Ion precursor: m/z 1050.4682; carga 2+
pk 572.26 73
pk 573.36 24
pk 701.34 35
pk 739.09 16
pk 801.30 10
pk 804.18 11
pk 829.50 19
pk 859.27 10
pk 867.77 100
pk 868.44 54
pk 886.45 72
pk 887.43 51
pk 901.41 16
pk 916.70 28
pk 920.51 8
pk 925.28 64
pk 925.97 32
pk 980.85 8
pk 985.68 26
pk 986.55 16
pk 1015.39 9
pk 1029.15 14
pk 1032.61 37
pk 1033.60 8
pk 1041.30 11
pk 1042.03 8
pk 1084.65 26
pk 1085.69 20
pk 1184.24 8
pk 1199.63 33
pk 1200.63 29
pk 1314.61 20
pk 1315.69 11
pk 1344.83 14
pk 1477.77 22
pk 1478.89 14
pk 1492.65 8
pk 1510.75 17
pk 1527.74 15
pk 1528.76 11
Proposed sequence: SYN(+0.98)GAEYN(+0.98)DVVGKEPNWR
Probability correct: 0.90
Theoretical neutral mass: 2098.9232 Da | Mass error: -0.7 ppm | Explained intensity: 69% | Backbone bonds with an ion: 12 of 17 | Precursor neutral mass: 2098.922 Da | Residues whose order the peaks leave open: S1-Y2, G4-A5, P15-R18
Identified fragments:
867.77 y15++
572.26 y4+
886.45 y7+
925.28 y16++
887.43 y7+ isotope
701.34 y5+
1199.63 y10+
1200.63 y10+ isotope
1084.65 y9+
985.68 y8+
573.36 y4+ isotope
1477.77 y12+
1085.69 y9+ isotope
1314.61 y11+
829.50 y6+
1510.75 b14-H2O+
986.55 y8+ isotope
901.41 b8+
1478.89 y12+ isotope
1315.69 y11+ isotope
804.18 y13++

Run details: The origin of the sample is Arabidopsis thaliana. The digest was prepared with trypsin. Mass spectrometer: LTQ Orbitrap Velos. Low-resolution MS/MS; allow 0.5 m/z on fragment masses.